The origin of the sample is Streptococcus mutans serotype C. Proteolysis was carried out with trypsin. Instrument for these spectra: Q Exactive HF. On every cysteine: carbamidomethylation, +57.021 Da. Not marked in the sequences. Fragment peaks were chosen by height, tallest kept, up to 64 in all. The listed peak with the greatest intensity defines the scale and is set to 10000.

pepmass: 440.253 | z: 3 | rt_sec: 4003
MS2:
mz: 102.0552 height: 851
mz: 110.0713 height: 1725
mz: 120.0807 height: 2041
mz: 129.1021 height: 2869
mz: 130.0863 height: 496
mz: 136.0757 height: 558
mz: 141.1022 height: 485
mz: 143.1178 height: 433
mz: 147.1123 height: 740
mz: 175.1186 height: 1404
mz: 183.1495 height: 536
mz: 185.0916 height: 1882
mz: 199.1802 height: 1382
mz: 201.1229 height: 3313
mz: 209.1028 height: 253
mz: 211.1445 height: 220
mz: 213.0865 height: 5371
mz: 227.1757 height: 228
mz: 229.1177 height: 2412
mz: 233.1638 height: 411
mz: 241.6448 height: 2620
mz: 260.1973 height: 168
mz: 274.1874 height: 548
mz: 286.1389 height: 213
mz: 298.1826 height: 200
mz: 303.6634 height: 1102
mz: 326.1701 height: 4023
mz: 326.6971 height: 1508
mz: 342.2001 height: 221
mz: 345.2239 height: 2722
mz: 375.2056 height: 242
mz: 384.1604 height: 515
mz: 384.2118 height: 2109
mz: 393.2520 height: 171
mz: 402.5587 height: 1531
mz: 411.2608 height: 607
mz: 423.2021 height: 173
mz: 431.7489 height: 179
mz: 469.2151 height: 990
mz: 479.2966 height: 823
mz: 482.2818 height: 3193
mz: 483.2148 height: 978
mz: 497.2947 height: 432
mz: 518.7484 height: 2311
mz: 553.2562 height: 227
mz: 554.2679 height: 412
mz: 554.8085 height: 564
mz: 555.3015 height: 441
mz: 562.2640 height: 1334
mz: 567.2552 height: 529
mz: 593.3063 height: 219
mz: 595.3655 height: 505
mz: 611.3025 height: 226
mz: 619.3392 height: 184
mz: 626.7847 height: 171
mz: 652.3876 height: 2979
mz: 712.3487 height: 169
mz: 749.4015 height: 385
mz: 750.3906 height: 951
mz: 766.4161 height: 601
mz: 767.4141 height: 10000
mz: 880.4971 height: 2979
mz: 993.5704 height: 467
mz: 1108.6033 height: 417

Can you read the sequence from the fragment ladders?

Precursor (3+) at m/z 440.253: neutral mass 1317.737 Da.

y ions in order from the C-terminus, measured from water plus a proton (19.018):
y1 175.1186: +156.1008 = R
y2 274.1874: +99.0688 = V
y3 345.2239: +71.0365 = A
y4 482.2818: +137.0579 = H
y5 595.3655: +113.0837 = L/I
y6 652.3876: +57.0221 = G
y7 767.4141: +115.0265 = perhaps D
y8 880.4971: +113.0830 = L/I
y10 1108.6033: +228.1062 = a mass that would fit D + L/I, or E + V, or M + P
Mass difference, last y ion to MH+: 210.14 = a mass that would fit L/I + P

Reading the b ions from the N-terminus, with a proton (1.007) as the start:
b2 211.1445: +210.1372 = a mass that would fit L/I + P
b3 326.1701: +115.0256 = D

Joining the ladders at b 326.1701 and y 880.4971: 113.08 = L/I

Partial sequence: <210.1372>DLL<115.0265>GLHAVR. Each L may be isoleucine.

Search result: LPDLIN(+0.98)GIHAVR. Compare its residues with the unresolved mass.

210.1372 Da is LP, whose residues add up to 210.137.
115.0265 Da is N(+0.98), whose residues add up to 115.027.
Calculated mass 1317.740 Da; observed 1317.737 Da.

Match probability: 99%
Ion assignments:
175.1186	y1+
274.1874	y2+
345.2239	y3+
482.2818	y4+
241.6448	y4++
595.3655	y5+
652.3876	y6+
326.6971	y6++
767.4141	y7+
384.2118	y7++
880.4971	y8+
497.2947	y9++
1108.6033	y10+
554.8085	y10++
402.5587	y11+++
211.1445	b2+
326.1701	b3+
750.3906	y7-NH3+
183.1495	a2+
185.0916	int PD-CO
199.1802	int LI-CO
201.1229	int DL-CO
209.1028	int HA
213.0865	int PD
227.1757	int LI
229.1177	int DL
286.1389	int IN(+0.98)G
342.2001	int DLI
611.3025	int PDLIN(+0.98)G
110.0713	H immonium